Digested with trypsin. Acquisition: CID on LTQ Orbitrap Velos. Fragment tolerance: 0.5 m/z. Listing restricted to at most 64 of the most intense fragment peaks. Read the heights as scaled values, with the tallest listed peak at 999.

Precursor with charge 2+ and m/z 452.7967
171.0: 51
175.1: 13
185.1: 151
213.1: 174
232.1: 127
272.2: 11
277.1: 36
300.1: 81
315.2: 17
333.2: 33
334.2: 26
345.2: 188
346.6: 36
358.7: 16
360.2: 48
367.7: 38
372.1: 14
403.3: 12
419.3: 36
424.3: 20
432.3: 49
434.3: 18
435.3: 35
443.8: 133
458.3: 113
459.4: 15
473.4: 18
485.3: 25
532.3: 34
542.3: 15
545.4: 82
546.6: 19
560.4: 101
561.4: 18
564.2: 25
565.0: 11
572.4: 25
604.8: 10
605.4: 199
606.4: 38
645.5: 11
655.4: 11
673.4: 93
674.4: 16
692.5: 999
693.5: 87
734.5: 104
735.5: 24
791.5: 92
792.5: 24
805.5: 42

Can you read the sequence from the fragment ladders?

Taking the precursor at m/z 452.7967 with its charge of 2+, we get a neutral mass of 903.579 Da.

y ions, from the C-terminus, starting at water plus a proton (19.018):
y 333.2: +314.2 = a gap that fits K/Q + W (order open)
y 432.3: +99.1 = V
y 545.4: +113.1 = L/I
y 692.5: +147.1 = F
y 805.5: +113.0 = L/I
How far from the last y ion to MH+? 99.1 = V

b series from the N-terminal end, starting value H+ (1.007):
b2 213.1: +212.1 = a gap that fits D + P, or L/I + V (order open)
b3 360.2: +147.1 = F
b4 473.4: +113.2 = L/I
b5 572.4: +99.0 = V
Whole peptide (MH+, less water) minus the last b ion: 314.2 = a gap that fits K/Q + W (order open)

Result: VLFLV[314.2 Da], incomplete where a mass is shown. L is written for L/I.

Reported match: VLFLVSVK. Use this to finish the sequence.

- SVK: calculated 314.195, observed 314.2
Whole peptide: calculated 903.579 Da, measured 903.579.

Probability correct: 99%
Fragment ions: a2 185.1; b2 213.1; y3 333.2; b3 360.2; y4 432.3; p-H2O++ 443.8; b4 473.4; y5 545.4; b5 572.4; y6 692.5; y6 iso1 693.5; y7 805.5